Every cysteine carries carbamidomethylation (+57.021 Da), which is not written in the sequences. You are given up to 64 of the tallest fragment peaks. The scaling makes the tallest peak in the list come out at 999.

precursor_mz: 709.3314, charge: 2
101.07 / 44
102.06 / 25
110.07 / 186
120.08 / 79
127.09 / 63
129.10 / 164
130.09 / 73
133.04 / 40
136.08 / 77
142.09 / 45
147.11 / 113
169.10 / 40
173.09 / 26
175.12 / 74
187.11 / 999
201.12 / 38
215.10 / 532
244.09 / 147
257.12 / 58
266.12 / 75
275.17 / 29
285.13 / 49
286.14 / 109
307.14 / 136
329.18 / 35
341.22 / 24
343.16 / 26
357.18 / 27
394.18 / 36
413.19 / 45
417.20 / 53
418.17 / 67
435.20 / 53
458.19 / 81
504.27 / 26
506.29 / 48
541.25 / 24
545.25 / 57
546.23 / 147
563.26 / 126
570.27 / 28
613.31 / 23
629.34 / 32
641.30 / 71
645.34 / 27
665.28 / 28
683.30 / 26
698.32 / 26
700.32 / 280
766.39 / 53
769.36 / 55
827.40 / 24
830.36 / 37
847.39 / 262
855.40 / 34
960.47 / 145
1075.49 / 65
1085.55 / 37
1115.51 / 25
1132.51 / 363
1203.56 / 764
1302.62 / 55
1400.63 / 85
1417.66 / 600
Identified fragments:
147.11,y1+
307.14,y2+
435.20,y3+
563.26,y4+
700.32,y5+
847.39,y6+
960.47,y7+
1075.49,y8+
1132.51,y9+
1203.56,y10+
1302.62,y11+
215.10,b2+
286.14,b3+
343.16,b4+
458.19,b5+
855.40,b8+
129.10,y1-H2O+
130.09,y1-NH3+
418.17,y3-NH3+
545.25,y4-H2O+
546.23,y4-NH3+
683.30,y5-NH3+
830.36,y6-NH3+
187.11,a2+
827.40,a8+
244.09,internal AGD
257.12,internal QQ
266.12,internal HQ
285.13,internal FH
357.18,internal AGDI
394.18,internal HQQ
413.19,internal FHQ
541.25,internal FHQQ
101.07,imm(Q)
110.07,imm(H)
120.08,imm(F)
133.04,imm(C(cam))
Sequence: DVAGDIFHQQCK
Assignment confidence: firm
Mods: only the fixed ones
Elemental formula: C60H92N18O20S
Monoisotopic mass: 1416.6456 Da
Backbone bonds with an ion: 11 of 11
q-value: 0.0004
Protein's organism: Mus musculus
Observed mass: 1416.648 Da
Residues the ladder does not order: none

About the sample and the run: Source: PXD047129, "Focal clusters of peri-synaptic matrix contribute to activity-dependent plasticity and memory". The sample was taken from Mus musculus. Proteins were cut into peptides with trypsin. MS used: Q Exactive HF.